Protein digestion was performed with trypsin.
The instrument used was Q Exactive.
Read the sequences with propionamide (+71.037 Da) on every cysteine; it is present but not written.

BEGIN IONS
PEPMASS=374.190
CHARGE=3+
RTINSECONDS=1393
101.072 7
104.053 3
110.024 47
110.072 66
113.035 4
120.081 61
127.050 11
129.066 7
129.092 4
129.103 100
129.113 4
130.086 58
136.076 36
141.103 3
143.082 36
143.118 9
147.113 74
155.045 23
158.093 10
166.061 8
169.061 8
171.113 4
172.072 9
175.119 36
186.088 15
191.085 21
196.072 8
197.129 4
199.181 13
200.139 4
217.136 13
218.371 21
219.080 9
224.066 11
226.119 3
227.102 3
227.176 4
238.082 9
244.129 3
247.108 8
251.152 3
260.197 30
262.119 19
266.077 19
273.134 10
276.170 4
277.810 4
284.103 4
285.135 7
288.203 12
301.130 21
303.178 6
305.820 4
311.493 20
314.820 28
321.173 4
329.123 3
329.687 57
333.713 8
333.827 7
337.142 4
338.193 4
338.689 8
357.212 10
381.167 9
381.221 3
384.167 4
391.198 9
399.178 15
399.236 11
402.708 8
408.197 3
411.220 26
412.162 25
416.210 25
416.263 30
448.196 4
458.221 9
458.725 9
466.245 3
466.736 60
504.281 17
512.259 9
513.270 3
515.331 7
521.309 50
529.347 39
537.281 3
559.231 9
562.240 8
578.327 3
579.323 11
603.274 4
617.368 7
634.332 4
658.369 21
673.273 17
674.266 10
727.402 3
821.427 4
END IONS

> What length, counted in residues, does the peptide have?
It has 9 residues.

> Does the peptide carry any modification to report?
Negative.

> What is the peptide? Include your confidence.
NGQYHFNLK (99%)

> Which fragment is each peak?
y1-H2O = 129.103; y1 = 147.113; immonium H = 110.072; immonium F = 120.081; y7-NH3^2+ = 466.736; y1-NH3 = 130.086; y5^2+ = 329.687; y4 = 521.309; immonium Y = 136.076; y2 = 260.197; y6^2+ = 411.220; b2-NH3 = 155.045; y5 = 658.369; y4-NH3 = 504.281; int HFN = 399.178; y3-NH3 = 357.212; b2 = 172.072; int HFNL = 512.259; int YHFN = 562.240; y6-NH3^2+ = 402.708; immonium Q = 101.072; y6 = 821.427; int YHF = 448.196; y5-NH3^2+ = 321.173

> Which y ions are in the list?
y1, y2, y4, y5 and y6.

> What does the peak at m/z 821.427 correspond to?
Peak at m/z 821.427, assigned y6: the last 6 residues (YHFNLK), charge 1+.

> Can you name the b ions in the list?
b2.